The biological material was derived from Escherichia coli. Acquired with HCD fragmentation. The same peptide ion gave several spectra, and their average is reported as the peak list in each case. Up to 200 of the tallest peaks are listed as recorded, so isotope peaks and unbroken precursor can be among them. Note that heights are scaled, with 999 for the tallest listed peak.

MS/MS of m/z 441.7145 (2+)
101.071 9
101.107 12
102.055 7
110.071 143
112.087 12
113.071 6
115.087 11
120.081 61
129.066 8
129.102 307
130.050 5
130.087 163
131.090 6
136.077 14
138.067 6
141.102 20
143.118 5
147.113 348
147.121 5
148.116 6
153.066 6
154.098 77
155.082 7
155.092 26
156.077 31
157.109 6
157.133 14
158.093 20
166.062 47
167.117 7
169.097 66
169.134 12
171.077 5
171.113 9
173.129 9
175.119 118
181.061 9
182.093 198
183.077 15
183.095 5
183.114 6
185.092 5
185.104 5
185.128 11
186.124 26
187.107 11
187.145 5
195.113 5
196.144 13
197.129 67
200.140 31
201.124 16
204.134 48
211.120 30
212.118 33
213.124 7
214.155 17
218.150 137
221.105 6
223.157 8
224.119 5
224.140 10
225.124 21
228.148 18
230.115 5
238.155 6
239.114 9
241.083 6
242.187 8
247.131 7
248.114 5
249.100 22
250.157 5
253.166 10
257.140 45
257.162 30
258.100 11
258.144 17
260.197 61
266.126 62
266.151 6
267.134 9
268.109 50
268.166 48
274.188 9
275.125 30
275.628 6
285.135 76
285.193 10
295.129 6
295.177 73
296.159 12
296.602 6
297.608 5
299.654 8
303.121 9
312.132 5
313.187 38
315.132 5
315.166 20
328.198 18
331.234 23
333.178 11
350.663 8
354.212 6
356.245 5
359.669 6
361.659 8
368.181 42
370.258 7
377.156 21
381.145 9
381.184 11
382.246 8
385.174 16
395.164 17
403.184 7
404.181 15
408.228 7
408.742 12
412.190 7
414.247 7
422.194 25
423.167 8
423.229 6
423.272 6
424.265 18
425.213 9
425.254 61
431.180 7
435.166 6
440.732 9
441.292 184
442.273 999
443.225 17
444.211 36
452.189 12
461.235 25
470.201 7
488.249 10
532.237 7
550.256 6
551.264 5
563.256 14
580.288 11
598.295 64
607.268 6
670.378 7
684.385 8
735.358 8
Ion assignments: 101.071: imm(Q); 101.107: imm(K); 102.055: imm(E); 110.071: imm(H); 120.081: imm(F); 129.102: y1-H2O; 130.087: y1-NH3; 131.090: y1-NH3 13C; 147.113: y1; 148.116: y1 13C; 186.124: y2-H2O; 187.107: y2-NH3; 204.134: y2; 257.140: a2; 258.144: a2 13C; 285.135: b2; 299.654: y5++; 315.132: int(QEG); 315.166: y3-H2O; 333.178: y3; 368.181: y6++; 377.156: int(HQE-H2O); 395.164: int(HQE); 403.184: int(HHQ); 404.181: b3-H2O; 422.194: b3; 443.225: y4-H2O; 444.211: y4-NH3; 452.189: int(HQEG); 461.235: y4; 532.237: b4-H2O; 550.256: b4; 580.288: y5-H2O; 598.295: y5; 735.358: y6
Putative peptide: FHHQEGK - confident, 99%
Calculated monoisotopic mass: 881.4144 Da
Cleavages seen: 6 of 6
Taxon: Escherichia coli
Order not fixed by the main ion series: none